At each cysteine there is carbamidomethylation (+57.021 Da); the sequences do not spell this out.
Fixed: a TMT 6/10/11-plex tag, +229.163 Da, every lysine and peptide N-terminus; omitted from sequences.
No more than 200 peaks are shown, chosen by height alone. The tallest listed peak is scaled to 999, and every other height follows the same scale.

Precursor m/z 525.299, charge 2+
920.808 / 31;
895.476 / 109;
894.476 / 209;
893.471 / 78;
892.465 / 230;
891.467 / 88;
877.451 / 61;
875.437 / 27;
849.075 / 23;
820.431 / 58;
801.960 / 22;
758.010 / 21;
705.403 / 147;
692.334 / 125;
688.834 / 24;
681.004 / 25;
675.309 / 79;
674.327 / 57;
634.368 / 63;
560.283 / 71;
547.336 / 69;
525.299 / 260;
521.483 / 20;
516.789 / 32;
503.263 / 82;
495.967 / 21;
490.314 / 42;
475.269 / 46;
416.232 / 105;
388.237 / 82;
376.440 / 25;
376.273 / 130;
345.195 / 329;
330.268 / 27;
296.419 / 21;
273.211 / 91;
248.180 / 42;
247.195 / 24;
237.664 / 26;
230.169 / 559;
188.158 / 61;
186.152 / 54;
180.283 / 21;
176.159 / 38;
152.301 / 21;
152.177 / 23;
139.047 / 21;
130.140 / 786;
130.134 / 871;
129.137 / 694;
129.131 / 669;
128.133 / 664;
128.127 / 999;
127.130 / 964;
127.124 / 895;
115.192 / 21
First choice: EGSGGGK
ID confidence: 0.95
Modifications: only the fixed ones
Calculated mass: 1048.5919 Da
Share of listed intensity explained: 78%
Cleavages seen: 4 of 6
Measured neutral mass: 1048.583 Da
Residues whose order the peaks leave open: E1-G2
Peak assignments: 376.273 y1, 490.314 y3, 547.336 y4, 634.368 y5, 416.232 b2, 503.263 b3, 560.283 b4, 674.327 b6, 388.237 a2, 475.269 a3, 516.789 precursor-NH3++, 525.299 precursor++, 230.169 cleaved tag, 127.124 reporter, 127.130 reporter, 128.127 reporter, 128.133 reporter, 129.131 reporter, 129.137 reporter, 130.134 reporter, 130.140 reporter

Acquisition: Proteins were proteolysed with trypsin. Fragmented by HCD.